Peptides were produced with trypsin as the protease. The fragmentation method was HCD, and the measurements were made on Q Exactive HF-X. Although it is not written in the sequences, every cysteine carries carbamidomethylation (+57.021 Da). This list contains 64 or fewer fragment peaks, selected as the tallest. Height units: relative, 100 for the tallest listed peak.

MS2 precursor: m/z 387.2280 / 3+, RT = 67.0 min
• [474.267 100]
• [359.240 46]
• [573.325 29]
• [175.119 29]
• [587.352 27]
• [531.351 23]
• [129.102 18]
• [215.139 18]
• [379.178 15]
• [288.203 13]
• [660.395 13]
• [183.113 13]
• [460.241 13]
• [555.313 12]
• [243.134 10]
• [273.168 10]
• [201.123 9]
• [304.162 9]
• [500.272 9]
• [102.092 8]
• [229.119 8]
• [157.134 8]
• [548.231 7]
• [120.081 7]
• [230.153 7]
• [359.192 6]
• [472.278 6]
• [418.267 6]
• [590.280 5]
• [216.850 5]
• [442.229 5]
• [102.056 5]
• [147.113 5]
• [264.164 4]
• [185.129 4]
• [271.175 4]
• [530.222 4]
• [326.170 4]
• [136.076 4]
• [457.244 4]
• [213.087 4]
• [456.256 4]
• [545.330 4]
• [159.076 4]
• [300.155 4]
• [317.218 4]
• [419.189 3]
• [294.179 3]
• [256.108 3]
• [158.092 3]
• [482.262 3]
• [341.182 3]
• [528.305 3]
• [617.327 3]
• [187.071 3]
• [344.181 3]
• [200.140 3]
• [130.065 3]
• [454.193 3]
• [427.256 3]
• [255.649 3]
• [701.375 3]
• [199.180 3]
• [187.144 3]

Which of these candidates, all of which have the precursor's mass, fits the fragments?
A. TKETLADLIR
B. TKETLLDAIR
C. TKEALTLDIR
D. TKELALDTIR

B, peptide TKETLLDAIR.

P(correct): 99%
Fragment ions:
imm E	102.056
internal AI-CO	157.134
y1-NH3	158.092
internal DA-CO	159.076
y1	175.119
internal AI	185.129
internal DA	187.071
internal TL-CO	187.144
internal LD-CO	201.123
internal TL	215.139
internal LD	229.119
b2	230.153
y2-NH3	271.175
y2	288.203
y5^2+	294.179
internal LDA	300.155
internal ETL-H2O	326.170
b3-H2O	341.182
internal ETL	344.181
b3	359.192
y3	359.240
b4-H2O	442.229
y4-H2O	456.256
y4-NH3	457.244
b4	460.241
internal KETL	472.278
y4	474.267
a5	545.330
b5-H2O	555.313
b5	573.325
y5	587.352